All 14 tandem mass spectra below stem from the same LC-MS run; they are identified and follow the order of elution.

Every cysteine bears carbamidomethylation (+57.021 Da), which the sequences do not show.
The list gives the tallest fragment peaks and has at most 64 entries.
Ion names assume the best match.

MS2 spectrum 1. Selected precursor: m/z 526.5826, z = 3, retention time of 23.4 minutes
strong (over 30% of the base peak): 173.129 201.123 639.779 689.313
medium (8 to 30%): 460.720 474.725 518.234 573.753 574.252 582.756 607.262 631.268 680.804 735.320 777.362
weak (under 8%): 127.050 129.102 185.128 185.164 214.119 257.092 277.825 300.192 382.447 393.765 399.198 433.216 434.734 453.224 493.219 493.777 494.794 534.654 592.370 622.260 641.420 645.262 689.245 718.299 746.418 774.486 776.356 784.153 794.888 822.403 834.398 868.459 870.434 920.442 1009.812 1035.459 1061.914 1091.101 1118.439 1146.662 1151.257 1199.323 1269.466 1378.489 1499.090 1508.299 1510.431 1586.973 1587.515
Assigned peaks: y4+ (493.219); y5+ (607.262); y6+ (735.320); y8+ (920.442); y8++ (460.720); y9+ (1035.459); y9++ (518.234); y10++ (582.756); y11++ (639.779); y12++ (689.313); b2+ (201.123); b3+ (300.192); y6-NH3+ (718.299); y10-H2O++ (573.753); y11-NH3++ (631.268); y12-NH3++ (680.804); a2+ (173.129); int(VN) (214.119); y10-H2O++ iso1 (574.252)
Likeliest peptide: SLVNEDGKQNCSAR, very high, 99%
Mods: only the fixed ones
Calculated monoisotopic mass: 1576.7264 Da
Matched intensity: 70%
Backbone bonds with an ion: 8 of 13

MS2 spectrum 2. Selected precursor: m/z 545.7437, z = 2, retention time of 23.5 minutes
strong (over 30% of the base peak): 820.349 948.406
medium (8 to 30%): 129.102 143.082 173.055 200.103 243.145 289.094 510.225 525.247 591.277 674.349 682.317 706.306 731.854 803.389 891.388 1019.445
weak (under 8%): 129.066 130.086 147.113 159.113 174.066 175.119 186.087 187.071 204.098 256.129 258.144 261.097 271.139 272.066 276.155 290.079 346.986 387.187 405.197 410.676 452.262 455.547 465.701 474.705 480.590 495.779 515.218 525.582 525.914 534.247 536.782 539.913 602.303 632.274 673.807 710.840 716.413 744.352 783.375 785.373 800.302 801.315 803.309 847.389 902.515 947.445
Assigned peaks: y1+ (147.113); y2+ (276.155); y3+ (405.197); y4+ (591.277); y5+ (706.306); y6+ (820.349); y6++ (410.676); y7+ (891.388); y8+ (948.406); y8++ (474.705); y9+ (1019.445); y9++ (510.225); b2+ (143.082); b3+ (200.103); b4+ (271.139); y1-H2O+ (129.102); y1-NH3+ (130.086); y2-H2O+ (258.144); y3-H2O+ (387.187); y8-H2O++ (465.701); a4+ (243.145); int(AG) (129.066); int(AN) (186.087)
Likeliest peptide: AAGANDWEEK, very high, 99%
Mods: none
Calculated monoisotopic mass: 1089.4727 Da
Matched intensity: 58%
Backbone bonds with an ion: 9 of 9

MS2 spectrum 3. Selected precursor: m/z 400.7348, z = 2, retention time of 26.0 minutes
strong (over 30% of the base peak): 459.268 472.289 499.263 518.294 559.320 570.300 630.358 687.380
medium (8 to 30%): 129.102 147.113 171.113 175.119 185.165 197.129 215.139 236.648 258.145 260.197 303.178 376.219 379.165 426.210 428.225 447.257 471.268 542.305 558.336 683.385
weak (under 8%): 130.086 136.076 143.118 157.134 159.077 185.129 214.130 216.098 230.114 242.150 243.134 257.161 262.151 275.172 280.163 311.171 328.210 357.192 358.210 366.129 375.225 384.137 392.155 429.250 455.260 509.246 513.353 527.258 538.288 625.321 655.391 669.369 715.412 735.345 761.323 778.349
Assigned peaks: y1+ (175.119); y2+ (262.151); y4+ (472.289); y4++ (236.648); y5+ (559.320); y5++ (280.163); y6+ (630.358); y7+ (687.380); b2+ (171.113); b3+ (242.150); y3-NH3+ (358.210); y4-NH3+ (455.260); y7-H2O+ (669.369); b4-H2O+ (311.171); a2+ (143.118); int(GAS) (216.098)
Likeliest peptide: LGASPISR, very high, 99%
Mods: none
Calculated monoisotopic mass: 799.4552 Da
Matched intensity: 38%
Backbone bonds with an ion: 6 of 7
Likely also present: RAEAAALAATQK, charge 3, m/z 400.89; its peaks: y1+ (147.113); y2+ (275.172); y3+ (376.219); b4+ (428.225); y4+ (447.257); b5+ (499.263); y5+ (518.294); b6+ (570.300); b7+ (683.385)

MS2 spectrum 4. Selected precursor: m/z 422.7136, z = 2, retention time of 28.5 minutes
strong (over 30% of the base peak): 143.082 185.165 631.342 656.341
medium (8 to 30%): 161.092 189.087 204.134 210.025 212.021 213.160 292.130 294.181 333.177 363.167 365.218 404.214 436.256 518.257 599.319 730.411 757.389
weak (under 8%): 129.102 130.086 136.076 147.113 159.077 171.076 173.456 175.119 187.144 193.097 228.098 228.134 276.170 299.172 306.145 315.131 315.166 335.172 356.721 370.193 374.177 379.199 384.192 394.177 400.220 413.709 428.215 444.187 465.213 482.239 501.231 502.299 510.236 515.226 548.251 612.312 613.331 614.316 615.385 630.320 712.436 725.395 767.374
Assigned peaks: y1+ (147.113); y2+ (294.181); y3+ (365.218); y4+ (436.256); y5+ (599.319); y6+ (656.341); y7+ (757.389); y7++ (379.199); b2+ (189.087); y1-H2O+ (129.102); y1-NH3+ (130.086); y2-H2O+ (276.170); y7-H2O++ (370.193); b2-H2O+ (171.076); b3-H2O+ (228.098); a2+ (161.092); precursor-H2O++ (413.709); int(GYA) (292.130); int(YAA) (306.145); int(GYAA) (363.167); imm Y (136.076)
Likeliest peptide: STGYAAFK, very high, 99%
Mods: none
Calculated monoisotopic mass: 843.4127 Da
Matched intensity: 41%
Backbone bonds with an ion: 7 of 7
Likely also present: LVLNAEGK, charge 2, m/z 422.25; its peaks: y2+ (204.134); b2+ (213.160); y3+ (333.177); y4+ (404.214); y5+ (518.257); y6+ (631.342); y7+ (730.411)

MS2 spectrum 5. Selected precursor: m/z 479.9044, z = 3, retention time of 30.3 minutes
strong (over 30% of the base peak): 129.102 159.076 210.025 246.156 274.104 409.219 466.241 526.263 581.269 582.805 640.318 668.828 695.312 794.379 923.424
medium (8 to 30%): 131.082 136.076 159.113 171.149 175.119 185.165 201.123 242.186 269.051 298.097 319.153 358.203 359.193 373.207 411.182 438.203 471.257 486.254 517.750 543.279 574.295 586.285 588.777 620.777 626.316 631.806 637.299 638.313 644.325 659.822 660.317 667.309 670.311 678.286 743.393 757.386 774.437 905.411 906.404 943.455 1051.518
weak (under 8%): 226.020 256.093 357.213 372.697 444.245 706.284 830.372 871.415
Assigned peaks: y1+ (175.119); y2+ (246.156); y3+ (409.219); y4+ (466.241); y5+ (581.269); y6+ (695.312); y7+ (794.379); y8+ (923.424); y9+ (1051.518); y9++ (526.263); y10++ (582.805); y11++ (640.318); y12++ (668.828); b2+ (159.076); b3+ (274.104); b6+ (644.325); b7+ (743.393); y6-NH3+ (678.286); y8-H2O+ (905.411); y8-NH3+ (906.404); y9-NH3++ (517.750); y10-NH3++ (574.295); y11-NH3++ (631.806); y12-H2O++ (659.822); y12-NH3++ (660.317); b3-H2O+ (256.093); b6-H2O+ (626.316); a2+ (131.082); int(IK) (242.186); int(DIK) (357.213); int(KEVN) (471.257); int(DIKE) (486.254); imm Y (136.076)
Likeliest peptide: TGDIKEVNDGYAR, very high, 99%
Mods: none
Calculated monoisotopic mass: 1436.6896 Da
Matched intensity: 71%
Backbone bonds with an ion: 12 of 12

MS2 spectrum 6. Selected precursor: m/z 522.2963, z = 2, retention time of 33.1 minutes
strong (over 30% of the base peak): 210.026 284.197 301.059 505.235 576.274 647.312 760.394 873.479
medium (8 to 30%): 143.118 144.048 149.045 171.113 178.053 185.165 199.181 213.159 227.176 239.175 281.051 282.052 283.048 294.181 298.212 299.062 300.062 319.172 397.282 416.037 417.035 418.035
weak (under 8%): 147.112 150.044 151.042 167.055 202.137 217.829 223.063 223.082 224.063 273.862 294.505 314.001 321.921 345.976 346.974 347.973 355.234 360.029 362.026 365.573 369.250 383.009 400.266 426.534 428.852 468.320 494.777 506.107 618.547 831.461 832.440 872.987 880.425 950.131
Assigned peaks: y3+ (319.172); y5+ (505.235); y6+ (576.274); y7+ (647.312); y8+ (760.394); y9+ (873.479); b2+ (171.113); b3+ (284.197); b4+ (397.282); b5+ (468.320); a2+ (143.118); int(VI-CO) (185.165); int(IL-CO) (199.181); int(VI) (213.159); int(IL) (227.176); int(ILA) (298.212); int(ILAA) (369.250)
Likeliest peptide: AVILAAGEGSR, very high, 99%
Mods: none
Calculated monoisotopic mass: 1042.5771 Da
Matched intensity: 48%
Backbone bonds with an ion: 6 of 10

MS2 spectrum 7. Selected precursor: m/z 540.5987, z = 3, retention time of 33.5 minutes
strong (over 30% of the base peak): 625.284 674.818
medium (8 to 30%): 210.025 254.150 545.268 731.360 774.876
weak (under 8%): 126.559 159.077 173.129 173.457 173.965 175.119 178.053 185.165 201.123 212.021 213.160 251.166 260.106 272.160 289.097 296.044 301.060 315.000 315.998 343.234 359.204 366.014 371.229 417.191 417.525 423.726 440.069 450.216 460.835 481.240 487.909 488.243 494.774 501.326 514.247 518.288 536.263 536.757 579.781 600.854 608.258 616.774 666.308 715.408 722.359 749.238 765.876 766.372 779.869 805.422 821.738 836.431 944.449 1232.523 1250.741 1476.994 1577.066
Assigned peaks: y1+ (175.119); y4+ (501.326); y4++ (251.166); y6++ (359.204); y7++ (423.726); y8++ (481.240); y9++ (545.268); y10++ (625.284); y11++ (674.818); y11+++ (450.216); y12++ (731.360); y12+++ (487.909); y13++ (774.876); b2+ (159.077); b3+ (272.160); b4+ (371.229); y8-NH3+ (944.449); y9-H2O++ (536.263); y9-NH3++ (536.757); y10-NH3+ (1232.523); y10-NH3++ (616.774); y11-NH3++ (666.308); y12-H2O++ (722.359); y13-H2O++ (765.876); b3-H2O+ (254.150); a4+ (343.234); int(SI-CO) (173.129); int(IV-CO) (185.165); int(SI) (201.123); int(IV) (213.160); int(VC) (260.106); int(CQ) (289.097); y13-H2O++ iso1 (766.372)
Likeliest peptide: ASIVCQDETDRGIR, very high, 99%
Mods: only the fixed ones
Calculated monoisotopic mass: 1618.7733 Da
Matched intensity: 80%
Backbone bonds with an ion: 10 of 13

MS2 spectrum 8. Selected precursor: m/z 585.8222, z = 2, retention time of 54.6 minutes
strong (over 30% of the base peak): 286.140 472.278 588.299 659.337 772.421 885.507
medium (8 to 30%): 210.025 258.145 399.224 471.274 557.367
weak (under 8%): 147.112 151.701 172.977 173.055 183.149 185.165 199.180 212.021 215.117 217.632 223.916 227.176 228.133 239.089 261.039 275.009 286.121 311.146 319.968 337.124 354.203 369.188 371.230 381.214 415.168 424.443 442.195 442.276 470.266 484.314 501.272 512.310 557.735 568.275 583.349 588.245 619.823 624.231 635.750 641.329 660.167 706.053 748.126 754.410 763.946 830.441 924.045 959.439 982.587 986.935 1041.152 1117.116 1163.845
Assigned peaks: y1+ (147.112); y6+ (588.299); y7+ (659.337); y8+ (772.421); y9+ (885.507); b2+ (173.055); b3+ (286.140); b4+ (399.224); b5+ (512.310); b6+ (583.349); y7-H2O+ (641.329); y8-H2O+ (754.410); b4-H2O+ (381.214); a3+ (258.145); a4+ (371.230); a5+ (484.314); int(LI-CO) (199.180); int(LI) (227.176); int(PGTGE) (442.195)
Likeliest peptide: DGLILAPGTGEK, very high, 99%
Mods: none
Calculated monoisotopic mass: 1169.6292 Da
Matched intensity: 66%
Backbone bonds with an ion: 6 of 11

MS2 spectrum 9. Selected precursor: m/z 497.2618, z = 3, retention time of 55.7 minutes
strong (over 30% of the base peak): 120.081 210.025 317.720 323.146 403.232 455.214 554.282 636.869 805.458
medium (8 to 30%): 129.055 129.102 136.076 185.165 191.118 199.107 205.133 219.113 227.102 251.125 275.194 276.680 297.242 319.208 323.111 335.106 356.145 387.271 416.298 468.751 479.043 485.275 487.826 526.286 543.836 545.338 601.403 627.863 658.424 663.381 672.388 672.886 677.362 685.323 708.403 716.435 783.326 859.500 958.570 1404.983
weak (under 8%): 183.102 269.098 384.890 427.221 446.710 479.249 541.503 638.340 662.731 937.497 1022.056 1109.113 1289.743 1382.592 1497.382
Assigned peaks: y3+ (416.298); y4+ (545.338); y5+ (708.403); y6+ (805.458); y6++ (403.232); y7++ (468.751); b2+ (227.102); b3+ (356.145); b4+ (455.214); b5+ (554.282); b6+ (685.323); y1-H2O+ (129.102); a2+ (199.107); a4+ (427.221); a5+ (526.286); imm Y (136.076)
Likeliest peptide: PEEVVMPYELRK, very high, 99%
Mods: none
Calculated monoisotopic mass: 1488.7647 Da
Matched intensity: 37%
Backbone bonds with an ion: 8 of 11

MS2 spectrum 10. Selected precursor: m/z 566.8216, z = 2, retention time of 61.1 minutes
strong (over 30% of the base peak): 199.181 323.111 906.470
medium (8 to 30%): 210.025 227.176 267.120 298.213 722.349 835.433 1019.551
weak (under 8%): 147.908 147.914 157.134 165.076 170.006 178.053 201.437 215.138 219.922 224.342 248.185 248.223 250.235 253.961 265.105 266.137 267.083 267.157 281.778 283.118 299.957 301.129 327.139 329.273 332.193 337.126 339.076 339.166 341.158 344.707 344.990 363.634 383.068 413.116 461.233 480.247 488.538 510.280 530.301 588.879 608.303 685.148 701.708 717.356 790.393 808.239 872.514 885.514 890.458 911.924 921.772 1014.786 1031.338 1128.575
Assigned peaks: y3+ (332.193); y4+ (461.233); y5+ (608.303); y6+ (722.349); y7+ (835.433); y8+ (906.470); y9+ (1019.551); y9++ (510.280); b2+ (227.176); b3+ (298.213); a2+ (199.181)
Likeliest peptide: IIALNFEQGK, very high, 99%
Mods: none
Calculated monoisotopic mass: 1131.6288 Da
Matched intensity: 54%
Backbone bonds with an ion: 7 of 9

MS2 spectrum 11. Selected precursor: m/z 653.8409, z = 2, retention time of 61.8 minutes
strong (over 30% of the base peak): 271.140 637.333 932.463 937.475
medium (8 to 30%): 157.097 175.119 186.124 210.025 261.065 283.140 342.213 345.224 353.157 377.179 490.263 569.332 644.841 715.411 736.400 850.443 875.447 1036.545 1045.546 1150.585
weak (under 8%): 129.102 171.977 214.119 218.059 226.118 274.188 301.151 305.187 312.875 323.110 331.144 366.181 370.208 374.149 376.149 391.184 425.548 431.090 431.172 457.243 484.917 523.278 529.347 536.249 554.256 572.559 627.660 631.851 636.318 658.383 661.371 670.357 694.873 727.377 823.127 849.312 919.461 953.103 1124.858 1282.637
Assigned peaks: y1+ (175.119); y3+ (377.179); y4+ (490.263); y5+ (637.333); y6+ (736.400); y7+ (850.443); y8+ (937.475); y9+ (1036.545); y10+ (1150.585); b2+ (157.097); b3+ (271.140); b4+ (370.208); b5+ (457.243); b7+ (670.357); y8-H2O+ (919.461); b6-NH3+ (554.256); a2+ (129.102); a4+ (342.213); precursor-H2O++ (644.841); int(VN-CO) (186.124); int(VN) (214.119); int(NVS-H2O) (283.140); int(NVS) (301.151)
Likeliest peptide: GVNVSNVFISDR, very high, 99%
Mods: none
Calculated monoisotopic mass: 1305.6677 Da
Matched intensity: 57%
Backbone bonds with an ion: 9 of 11

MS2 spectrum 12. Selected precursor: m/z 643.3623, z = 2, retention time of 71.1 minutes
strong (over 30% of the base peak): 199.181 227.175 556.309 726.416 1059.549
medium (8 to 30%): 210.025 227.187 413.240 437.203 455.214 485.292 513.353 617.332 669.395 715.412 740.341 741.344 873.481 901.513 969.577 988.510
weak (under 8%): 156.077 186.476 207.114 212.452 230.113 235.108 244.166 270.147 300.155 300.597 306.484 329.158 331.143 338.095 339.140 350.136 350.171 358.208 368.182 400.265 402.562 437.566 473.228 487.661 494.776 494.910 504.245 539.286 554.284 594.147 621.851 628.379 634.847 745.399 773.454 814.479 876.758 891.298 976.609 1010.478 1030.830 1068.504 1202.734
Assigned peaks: y2+ (244.166); y3+ (358.208); y5+ (556.309); y6+ (669.395); y7+ (726.416); y8+ (873.481); y9+ (988.510); y10+ (1059.549); b2+ (227.175); b4+ (413.240); b6+ (617.332); y5-NH3+ (539.286); a2+ (199.181); precursor-NH3++ (634.847); int(IAD) (300.155)
Likeliest peptide: LIADFGLPTNPK, very high, 99%
Mods: none
Calculated monoisotopic mass: 1284.7078 Da
Matched intensity: 53%
Backbone bonds with an ion: 8 of 11

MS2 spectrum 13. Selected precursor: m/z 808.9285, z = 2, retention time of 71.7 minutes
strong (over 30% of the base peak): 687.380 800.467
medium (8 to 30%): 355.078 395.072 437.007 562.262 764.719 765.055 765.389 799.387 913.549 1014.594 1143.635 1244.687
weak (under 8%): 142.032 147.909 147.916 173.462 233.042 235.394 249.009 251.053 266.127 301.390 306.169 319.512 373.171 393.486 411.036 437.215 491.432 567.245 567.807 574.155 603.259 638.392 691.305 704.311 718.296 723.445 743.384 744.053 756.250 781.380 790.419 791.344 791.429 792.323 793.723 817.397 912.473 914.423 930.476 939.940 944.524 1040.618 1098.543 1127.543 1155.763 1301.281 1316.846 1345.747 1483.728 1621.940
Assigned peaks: y7+ (687.380); y8+ (800.467); y9+ (913.549); y10+ (1014.594); y11+ (1143.635); y12+ (1244.687); y13+ (1345.747); b4+ (373.171); b6+ (603.259); b7+ (704.311); b8+ (817.397); b9+ (930.476); b8-H2O+ (799.387); b9-H2O+ (912.473)
Likeliest peptide: GDVTTETLIPSSLAGR, high, 90%
Mods: none
Calculated monoisotopic mass: 1615.8417 Da
Matched intensity: 48%
Backbone bonds with an ion: 7 of 15

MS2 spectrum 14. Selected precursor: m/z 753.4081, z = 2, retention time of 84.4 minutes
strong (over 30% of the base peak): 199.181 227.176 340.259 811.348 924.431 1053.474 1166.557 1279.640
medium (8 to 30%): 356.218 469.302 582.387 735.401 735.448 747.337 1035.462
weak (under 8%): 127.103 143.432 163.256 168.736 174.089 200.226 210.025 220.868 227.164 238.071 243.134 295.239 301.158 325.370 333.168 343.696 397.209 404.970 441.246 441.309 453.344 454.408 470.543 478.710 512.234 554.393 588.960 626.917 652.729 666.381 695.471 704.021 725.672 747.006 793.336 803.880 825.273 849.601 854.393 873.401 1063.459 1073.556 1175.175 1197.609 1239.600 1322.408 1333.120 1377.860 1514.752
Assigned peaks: y3+ (397.209); y4+ (512.234); y7+ (811.348); y8+ (924.431); y9+ (1053.474); y10+ (1166.557); y11+ (1279.640); b2+ (227.176); b3+ (340.259); b4+ (453.344); b5+ (582.387); b6+ (695.471); y7-H2O+ (793.336); y9-H2O+ (1035.462); a2+ (199.181); a5+ (554.393); int(LE) (243.134); int(ILE) (356.218); int(IILE) (469.302)
Likeliest peptide: LIILELPSDDYSK, very high, 99%
Mods: none
Calculated monoisotopic mass: 1504.8025 Da
Matched intensity: 71%
Backbone bonds with an ion: 7 of 12

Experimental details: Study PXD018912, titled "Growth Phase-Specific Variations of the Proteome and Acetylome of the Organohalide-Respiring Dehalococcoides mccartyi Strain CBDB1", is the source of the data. The material is from Dehalococcoides mccartyi CBDB1. The study examines how the proteome and the lysine acetylome of the organohalide-respiring bacterium Dehalococcoides mccartyi strain CBDB1 change across growth phases when it grows on 1,2,3-trichlorobenzene. Triplicate cultures were harvested in exponential and stationary phase. A second experiment also covered the inoculum and a control culture without electron acceptor, alongside transcript quantification of reductive dehalogenase genes. The sample: strain: CBDB1; material: cells; medium: carbonate-buffered synthetic medium with acetate, hydrogen and 1,2,3-trichlorobenzene. Proteins were subjected to digestion with trypsin.